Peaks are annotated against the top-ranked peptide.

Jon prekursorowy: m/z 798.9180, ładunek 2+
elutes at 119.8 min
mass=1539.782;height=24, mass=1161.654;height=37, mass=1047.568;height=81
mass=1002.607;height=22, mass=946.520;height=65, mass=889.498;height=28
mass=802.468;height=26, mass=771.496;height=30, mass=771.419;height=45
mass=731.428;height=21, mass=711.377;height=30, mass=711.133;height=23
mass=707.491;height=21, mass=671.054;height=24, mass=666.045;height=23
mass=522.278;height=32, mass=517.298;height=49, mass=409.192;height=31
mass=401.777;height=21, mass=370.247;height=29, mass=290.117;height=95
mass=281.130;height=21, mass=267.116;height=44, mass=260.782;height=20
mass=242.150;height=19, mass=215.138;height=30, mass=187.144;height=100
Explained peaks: {"517.298": "y4", "731.428": "y6", "802.468": "y7", "889.498": "y8", "946.520": "y9", "1047.568": "y10", "290.117": "b3", "370.247": "y3-H2O"}
First choice: AAM[+15.9949]FLTGSATIEQLK (99%)
Calculated monoisotopic mass: 1595.8229 Da | Matched intensity: 40% | Bonds covered: 7 of 14 | Protein: Isopentenyl-diphosphate delta-isomerase (fni, Q8KFR5) | Position in protein: 335-349 | Organism: Chlorobaculum tepidum | Neutral mass: 1595.821 Da | Residues whose order the peaks leave open: A1-M3, F4-L5, T10-I11, E12-K15

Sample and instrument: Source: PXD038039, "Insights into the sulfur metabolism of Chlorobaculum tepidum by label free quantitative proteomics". Sample from Chlorobaculum tepidum TLS. Recorded for this sample: material: whole cell lysate; time: 40 hours post incubation. The proteins had been digested by trypsin. Tandem mass spectra were obtained by HCD.